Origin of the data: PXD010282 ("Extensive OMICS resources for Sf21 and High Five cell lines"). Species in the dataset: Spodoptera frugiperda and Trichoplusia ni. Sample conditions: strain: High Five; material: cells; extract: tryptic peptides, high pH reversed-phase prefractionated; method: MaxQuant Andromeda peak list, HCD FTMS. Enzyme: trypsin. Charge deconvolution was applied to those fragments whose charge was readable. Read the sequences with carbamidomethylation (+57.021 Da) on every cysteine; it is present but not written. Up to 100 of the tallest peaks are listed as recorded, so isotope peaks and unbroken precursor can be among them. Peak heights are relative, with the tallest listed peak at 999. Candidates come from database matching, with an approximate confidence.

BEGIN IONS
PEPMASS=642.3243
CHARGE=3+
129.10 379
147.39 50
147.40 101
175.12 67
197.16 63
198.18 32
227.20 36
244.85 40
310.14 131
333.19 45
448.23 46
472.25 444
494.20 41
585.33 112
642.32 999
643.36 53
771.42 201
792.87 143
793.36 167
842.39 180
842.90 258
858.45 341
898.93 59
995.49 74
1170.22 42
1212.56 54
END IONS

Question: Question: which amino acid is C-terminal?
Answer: Arginine, written R.

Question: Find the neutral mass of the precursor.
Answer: In daltons, 1923.951, from (m/z − 1.00728) × 3.

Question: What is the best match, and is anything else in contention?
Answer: KIVAMEEEHSWIPAER (prob. 99%)

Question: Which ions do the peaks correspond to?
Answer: y1 175.12 | y4 472.25 | y5 585.33 | precursor 3+ 642.32 | y6 771.42 | y13 2+ 792.87 | y14 2+ 842.39 | y7 858.45 | y15 2+ 898.93 | y8 995.49

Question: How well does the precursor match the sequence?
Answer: The error is -0.1 ppm relative to the theoretical m/z of 642.3244.